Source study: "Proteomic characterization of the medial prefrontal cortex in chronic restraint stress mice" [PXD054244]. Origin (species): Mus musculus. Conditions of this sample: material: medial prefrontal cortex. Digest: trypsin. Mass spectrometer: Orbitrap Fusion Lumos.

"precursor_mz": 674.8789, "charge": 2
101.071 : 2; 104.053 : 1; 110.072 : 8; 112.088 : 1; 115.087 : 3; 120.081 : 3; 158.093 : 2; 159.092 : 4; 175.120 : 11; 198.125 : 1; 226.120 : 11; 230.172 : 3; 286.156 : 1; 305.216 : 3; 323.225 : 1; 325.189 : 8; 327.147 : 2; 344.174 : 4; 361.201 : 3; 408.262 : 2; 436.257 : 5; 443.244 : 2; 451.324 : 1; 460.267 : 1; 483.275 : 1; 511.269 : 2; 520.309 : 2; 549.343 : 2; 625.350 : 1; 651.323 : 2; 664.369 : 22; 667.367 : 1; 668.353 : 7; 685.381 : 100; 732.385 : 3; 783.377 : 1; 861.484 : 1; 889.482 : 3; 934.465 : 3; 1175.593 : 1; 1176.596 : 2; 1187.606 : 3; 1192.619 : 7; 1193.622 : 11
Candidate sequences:
1. [+304.2071]-MLDPQVWR - 90%
Monoisotopic mass: 1347.7294 Da | Precursor error: +10.3 ppm | Share of listed intensity explained: 78% | Cleavages seen: 6 of 7 | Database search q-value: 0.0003 | Species: Mus musculus | Neutral mass: 1347.743 Da
Fragment annotation: y1 = 175.120, y2 = 361.201, y3 = 460.267, y5 = 685.381, b1 = 436.257, b2 = 549.343, b3 = 664.369, b5 = 889.482, y1-NH3 = 158.093, y2-NH3 = 344.174, y3-NH3 = 443.244, y4-NH3++ = 286.156, y5-NH3 = 668.353, y6-NH3 = 783.377, a1 = 408.262, a5 = 861.484, internal PQ-CO = 198.125, internal PQ = 226.120, internal PQV = 325.189, internal PQVW = 511.269, immonium Q = 101.071, immonium M = 104.053, immonium R-NH3 = 112.088, immonium W = 159.092, intact tag = 305.216